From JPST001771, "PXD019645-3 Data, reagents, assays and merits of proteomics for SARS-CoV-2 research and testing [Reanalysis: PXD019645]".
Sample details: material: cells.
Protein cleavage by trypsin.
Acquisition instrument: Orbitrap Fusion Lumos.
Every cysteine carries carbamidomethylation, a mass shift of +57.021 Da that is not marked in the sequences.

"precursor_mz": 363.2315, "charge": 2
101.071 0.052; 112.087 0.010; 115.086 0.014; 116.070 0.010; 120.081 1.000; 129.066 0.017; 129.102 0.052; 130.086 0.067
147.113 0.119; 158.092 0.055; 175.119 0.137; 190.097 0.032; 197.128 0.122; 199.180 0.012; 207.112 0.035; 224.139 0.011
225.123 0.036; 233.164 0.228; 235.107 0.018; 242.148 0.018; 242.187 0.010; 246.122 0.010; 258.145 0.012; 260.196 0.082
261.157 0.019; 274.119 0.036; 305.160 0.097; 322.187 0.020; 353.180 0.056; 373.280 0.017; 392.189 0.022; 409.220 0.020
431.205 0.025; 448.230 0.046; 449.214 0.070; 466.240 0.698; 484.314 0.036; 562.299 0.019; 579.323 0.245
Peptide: (pyro)-QLGAILK
How sure: probable
Competing matches: none
Theoretical neutral mass: 724.4483 Da
Precursor mass error: +0.2 ppm
Share of listed intensity explained: 19%
Backbone bonds with an ion: 4 of 6
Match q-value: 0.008
Fragment assignments: 101.071 is imm Q, 129.102 is y1-H2O, 130.086 is y1-NH3, 147.113 is y1, 197.128 is a2, 207.112 is b2-H2O, 225.123 is b2, 242.187 is y2-H2O, 260.196 is y2, 353.180 is b4, 373.280 is y3, 484.314 is y5-NH3